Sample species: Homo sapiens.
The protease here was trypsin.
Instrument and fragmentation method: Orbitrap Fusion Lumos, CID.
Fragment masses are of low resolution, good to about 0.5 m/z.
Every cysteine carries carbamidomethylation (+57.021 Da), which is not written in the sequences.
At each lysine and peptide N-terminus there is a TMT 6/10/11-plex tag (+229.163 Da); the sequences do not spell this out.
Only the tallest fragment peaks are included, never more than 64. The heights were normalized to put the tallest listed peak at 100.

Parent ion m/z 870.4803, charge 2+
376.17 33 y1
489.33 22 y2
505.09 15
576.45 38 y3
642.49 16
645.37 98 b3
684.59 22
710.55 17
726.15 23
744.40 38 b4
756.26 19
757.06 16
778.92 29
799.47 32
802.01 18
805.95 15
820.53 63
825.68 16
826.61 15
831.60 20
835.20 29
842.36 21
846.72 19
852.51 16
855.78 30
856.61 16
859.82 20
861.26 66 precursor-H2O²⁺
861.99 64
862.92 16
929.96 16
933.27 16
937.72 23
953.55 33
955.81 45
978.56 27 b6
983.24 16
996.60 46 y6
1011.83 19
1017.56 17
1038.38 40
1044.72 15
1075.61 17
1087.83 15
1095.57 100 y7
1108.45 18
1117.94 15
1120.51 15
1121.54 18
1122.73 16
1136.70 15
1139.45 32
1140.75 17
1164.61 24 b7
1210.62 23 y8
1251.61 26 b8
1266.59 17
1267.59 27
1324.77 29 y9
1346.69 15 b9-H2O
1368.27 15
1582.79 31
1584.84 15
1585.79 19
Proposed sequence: WNDVSFWSIK
Probability: 0.99
Modifications: only the fixed ones; Calculated mass: 1738.9448 Da; Intensity explained: 35%; Neutral mass: 1738.946 Da